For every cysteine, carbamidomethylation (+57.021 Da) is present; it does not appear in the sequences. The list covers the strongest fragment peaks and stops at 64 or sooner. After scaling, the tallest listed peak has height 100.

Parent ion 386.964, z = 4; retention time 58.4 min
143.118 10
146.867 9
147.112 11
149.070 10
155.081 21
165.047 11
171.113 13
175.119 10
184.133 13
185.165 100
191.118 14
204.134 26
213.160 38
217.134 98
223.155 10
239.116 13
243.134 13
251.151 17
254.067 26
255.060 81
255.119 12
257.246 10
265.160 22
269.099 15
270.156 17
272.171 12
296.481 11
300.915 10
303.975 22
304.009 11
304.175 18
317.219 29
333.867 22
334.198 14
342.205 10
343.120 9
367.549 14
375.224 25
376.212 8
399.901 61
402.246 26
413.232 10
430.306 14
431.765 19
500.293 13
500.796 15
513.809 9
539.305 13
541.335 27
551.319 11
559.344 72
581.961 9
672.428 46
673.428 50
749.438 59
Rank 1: EAFPTHLPLHVQR
Reliability: almost certain
Mods: none; Monoisotopic mass: 1543.8259 Da; Bond coverage: 8 of 12; Protein match: Tripeptidyl-peptidase 2 (tpp2, R4GDQ0); Protein positions: 1061-1073; Precursor neutral mass: 1543.827 Da; Residues the ladder does not order: E1-F3, P8-L9, V11-Q12
Peak labels:
143.118 10 none
146.867 9 none
147.112 11 none
149.070 10 none
155.081 21 none
165.047 11 none
171.113 13 none
175.119 10 y(1)
184.133 13 none
185.165 100 none
191.118 14 none
204.134 26 none
213.160 38 none
217.134 98 none
223.155 10 none
239.116 13 none
243.134 13 none
251.151 17 none
254.067 26 none
255.060 81 none
255.119 12 none
257.246 10 none
265.160 22 none
269.099 15 none
270.156 17 y(4) 2+
272.171 12 none
296.481 11 none
300.915 10 none
303.975 22 none
304.009 11 none
304.175 18 none
317.219 29 none
333.867 22 y(8) 3+
334.198 14 none
342.205 10 none
343.120 9 none
367.549 14 y(9) 3+
375.224 25 y(6) 2+
376.212 8 none
399.901 61 y(10) 3+
402.246 26 y(3)
413.232 10 none
430.306 14 none
431.765 19 y(7) 2+
500.293 13 y(8) 2+
500.796 15 y(8) 2+ isotope
513.809 9 none
539.305 13 y(4)
541.335 27 none
551.319 11 none
559.344 72 none
581.961 9 none
672.428 46 none
673.428 50 none
749.438 59 y(6)

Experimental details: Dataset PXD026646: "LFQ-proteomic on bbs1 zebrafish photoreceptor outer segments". Material from Danio rerio was analysed. Study of the role of Bbs1/BBSome in zebrafish photoreceptor outer segment protein composition. Outer segments were mechanically isolated and sucrose-gradient enriched from adult (5 month) zygotic bbs1 mutants and wild-type sibling controls (4 pooled samples each) and analysed by label-free quantitative proteomics. Conditions of this sample: material: photoreceptor outer segments (retina); genotype: bbs1 knockout; time: adult, 5 months; extract: sucrose gradient enriched outer segments. Digestion: trypsin. Setup: Q Exactive HF, HCD.